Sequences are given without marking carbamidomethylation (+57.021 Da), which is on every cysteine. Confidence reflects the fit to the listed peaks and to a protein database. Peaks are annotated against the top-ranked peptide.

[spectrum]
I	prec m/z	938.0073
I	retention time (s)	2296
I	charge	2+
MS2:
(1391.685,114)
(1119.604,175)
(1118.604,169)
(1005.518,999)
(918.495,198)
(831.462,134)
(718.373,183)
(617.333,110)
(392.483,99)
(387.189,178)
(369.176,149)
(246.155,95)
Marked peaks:
246.155  y2 +AR
617.333  y5 +LEE
718.373  y6 +T
831.462  y7 +L
918.495  y8 +S
1005.518  y9 +S
1118.604  y10 +I
1391.685  y13 +GSE
387.189  int. IGSE
1119.604  y10 isotope
Putative peptide: IEKIGSEISSLTLEEAR (0.99)
Monoisotopic mass: 1873.9997 Da; Precursor mass error: +0.2 ppm; Share of listed intensity explained: 90%; Cleavages seen: 8 of 16; Precursor neutral mass: 1874.000 Da

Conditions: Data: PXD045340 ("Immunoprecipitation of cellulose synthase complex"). Sampled organism(s): Arabidopsis thaliana. Conditions of this sample: material: seedlings; genotype: expressing LTi6b-GFP; treatment: control bait LTi6b-GFP; time: 10 days old; extract: GFP-Trap immunoprecipitation, on-bead trypsin digest. Proteins were subjected to digestion with trypsin. Spectra were recorded on Q Exactive using HCD fragmentation.